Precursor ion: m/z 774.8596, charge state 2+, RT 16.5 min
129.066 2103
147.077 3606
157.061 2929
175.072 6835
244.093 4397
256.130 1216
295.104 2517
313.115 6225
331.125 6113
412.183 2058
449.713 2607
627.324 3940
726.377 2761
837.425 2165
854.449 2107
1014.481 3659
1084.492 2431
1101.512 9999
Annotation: 627.324 = y5 | 854.449 = y7 | 1014.481 = y8 | 1101.512 = y9 | 175.072 = b2 | 837.425 = y7-NH3 | 1084.492 = y9-NH3 | 157.061 = b2-H2O | 244.093 = b3-H2O | 331.125 = b4-H2O | 147.077 = a2
Interpretation: SSSSVSC(cam)QVTH(cam)QGK
Confidence in the match: 35%
Measured neutral mass: 1547.705 Da

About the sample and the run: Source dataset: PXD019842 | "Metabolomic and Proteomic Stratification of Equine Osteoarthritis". Species sampled: Equus caballus. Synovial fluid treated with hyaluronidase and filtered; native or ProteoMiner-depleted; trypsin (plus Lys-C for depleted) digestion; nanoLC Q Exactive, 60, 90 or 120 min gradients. The sample: material: synovial fluid; extract: native (no depletion). Protease for the digest: trypsin. Source instrument: Q Exactive.